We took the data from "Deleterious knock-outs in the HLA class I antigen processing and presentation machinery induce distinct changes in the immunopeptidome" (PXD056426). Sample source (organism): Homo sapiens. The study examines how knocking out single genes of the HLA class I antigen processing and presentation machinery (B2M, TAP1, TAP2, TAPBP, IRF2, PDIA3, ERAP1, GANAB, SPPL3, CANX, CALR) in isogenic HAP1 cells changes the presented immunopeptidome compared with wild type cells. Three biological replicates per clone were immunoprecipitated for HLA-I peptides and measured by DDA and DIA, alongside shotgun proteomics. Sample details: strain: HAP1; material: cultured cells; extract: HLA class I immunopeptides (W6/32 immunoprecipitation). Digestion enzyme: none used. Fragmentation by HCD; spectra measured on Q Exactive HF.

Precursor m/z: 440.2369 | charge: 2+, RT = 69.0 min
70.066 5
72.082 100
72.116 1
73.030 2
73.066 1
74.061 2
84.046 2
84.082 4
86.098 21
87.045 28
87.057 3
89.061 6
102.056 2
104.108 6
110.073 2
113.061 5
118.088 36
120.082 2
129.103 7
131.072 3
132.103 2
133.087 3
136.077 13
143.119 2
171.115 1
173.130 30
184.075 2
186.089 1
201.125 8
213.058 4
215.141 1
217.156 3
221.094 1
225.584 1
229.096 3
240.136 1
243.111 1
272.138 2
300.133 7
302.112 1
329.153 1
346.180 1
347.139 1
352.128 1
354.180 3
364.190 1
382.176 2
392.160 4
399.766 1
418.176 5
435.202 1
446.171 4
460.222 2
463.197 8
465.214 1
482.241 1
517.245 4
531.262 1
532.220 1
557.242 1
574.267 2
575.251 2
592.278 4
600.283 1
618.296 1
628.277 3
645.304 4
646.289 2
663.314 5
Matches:
1. SLYGGNAVV (0.99)
Mods: none
Chemical formula: C39H62N10O13
Error: +10.7 ppm
Cleavages seen: 5 of 8
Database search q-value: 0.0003
Protein: Renin receptor (ATP6AP2, O75787)
Species: Homo sapiens
Residues the ladder does not order: S1-L2, G4-N6
Explained peaks: 72.082 [immonium V], 86.098 [immonium L/I], 87.057 [immonium N], 118.088 [y1], 136.077 [immonium Y], 143.119 [AV-CO internal], 171.115 [AV internal], 173.130 [a2], 186.089 [NA internal], 201.125 [b2], 217.156 [y2], 221.094 [YG internal], 229.096 [GGN internal], 243.111 [GNA internal], 300.133 [GGNA internal], 346.180 [b3-H2O], 364.190 [b3], 392.160 [YGGN internal], 460.222 [b5-H2O], 574.267 [b6-H2O], 575.251 [b6-NH3], 592.278 [b6], 645.304 [b7-H2O], 646.289 [b7-NH3], 663.314 [b7]